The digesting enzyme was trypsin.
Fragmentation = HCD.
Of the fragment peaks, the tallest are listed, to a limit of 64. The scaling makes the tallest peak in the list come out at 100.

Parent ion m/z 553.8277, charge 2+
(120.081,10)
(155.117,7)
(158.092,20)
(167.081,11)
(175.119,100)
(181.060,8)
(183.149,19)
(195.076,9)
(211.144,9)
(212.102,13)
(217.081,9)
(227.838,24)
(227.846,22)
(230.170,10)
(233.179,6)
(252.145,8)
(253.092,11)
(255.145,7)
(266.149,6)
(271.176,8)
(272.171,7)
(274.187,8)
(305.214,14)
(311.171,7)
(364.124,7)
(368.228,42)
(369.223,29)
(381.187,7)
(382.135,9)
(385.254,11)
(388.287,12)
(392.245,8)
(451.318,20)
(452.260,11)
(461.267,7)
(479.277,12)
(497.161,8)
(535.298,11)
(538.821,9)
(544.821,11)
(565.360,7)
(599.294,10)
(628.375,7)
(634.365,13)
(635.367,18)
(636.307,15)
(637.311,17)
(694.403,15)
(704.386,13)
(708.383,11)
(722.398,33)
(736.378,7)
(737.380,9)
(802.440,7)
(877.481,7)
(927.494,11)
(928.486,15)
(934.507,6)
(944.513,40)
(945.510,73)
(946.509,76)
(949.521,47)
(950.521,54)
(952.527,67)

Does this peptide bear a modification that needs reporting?
Yes. On the peptide: a TMTpro tag on the N-terminus.

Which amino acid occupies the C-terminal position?
R, arginine.

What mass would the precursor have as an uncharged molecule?
First m/z − 1.00728, then × 2: 1105.641 Da.

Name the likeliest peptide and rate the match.
(tmtpro)-SSVGSPLR
Match confidence: 99%
Other contenders: none

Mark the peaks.
175.119: y1 | 385.254: y3 | 628.375: y6 | 392.245: b1 | 479.277: b2 | 635.367: b4 | 722.398: b5 | 158.092: y1-17 | 271.176: y2-17 | 368.228: y3-17 | 461.267: b2-18 | 704.386: b5-18 | 694.403: a5 | 544.821: p-18(2+) | 305.214: tag ion

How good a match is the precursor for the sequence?
With a calculated m/z of 553.8281, the error comes to -0.7 ppm.

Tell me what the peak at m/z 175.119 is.
The peak at m/z 175.119 is y1: the last residue (R), charge 1+.

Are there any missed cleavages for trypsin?
The peptide contains none.